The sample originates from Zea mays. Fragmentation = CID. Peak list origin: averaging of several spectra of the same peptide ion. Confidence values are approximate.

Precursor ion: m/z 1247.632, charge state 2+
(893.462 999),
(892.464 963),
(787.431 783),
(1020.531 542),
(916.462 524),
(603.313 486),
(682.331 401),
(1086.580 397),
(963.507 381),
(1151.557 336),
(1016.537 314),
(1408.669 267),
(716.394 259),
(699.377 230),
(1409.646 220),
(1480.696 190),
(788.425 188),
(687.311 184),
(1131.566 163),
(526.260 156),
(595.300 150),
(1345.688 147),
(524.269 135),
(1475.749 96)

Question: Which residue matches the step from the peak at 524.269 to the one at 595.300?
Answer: The residue matching the gap of 71.031 is alanine (A), residue mass 71.037.

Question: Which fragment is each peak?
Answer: 524.269 (y4+) | 595.300 (y5+) | 682.331 (y6+) | 892.464 (y8+) | 963.507 (y9+) | 1020.531 (y10+) | 1151.557 (y11+) | 1408.669 (y13+) | 1131.566 (y22++) | 603.313 (b6+) | 716.394 (b7+) | 787.431 (b8+) | 916.462 (b9+) | 1086.580 (b11+) | 788.425 (b8+ 13C) | 893.462 (y8+ 13C)

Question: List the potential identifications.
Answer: TMVVATLAEVAQEMGAPISAYVDK (confidence 0.99)

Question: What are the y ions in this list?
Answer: y4, y5, y6, y8, y9, y10, y11, y13 and y22.

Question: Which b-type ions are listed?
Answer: b6, b7, b8, b9 and b11.

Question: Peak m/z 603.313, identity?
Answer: It is b6+ at m/z 603.313: the first 6 residues (TMVVAT), charge 1+.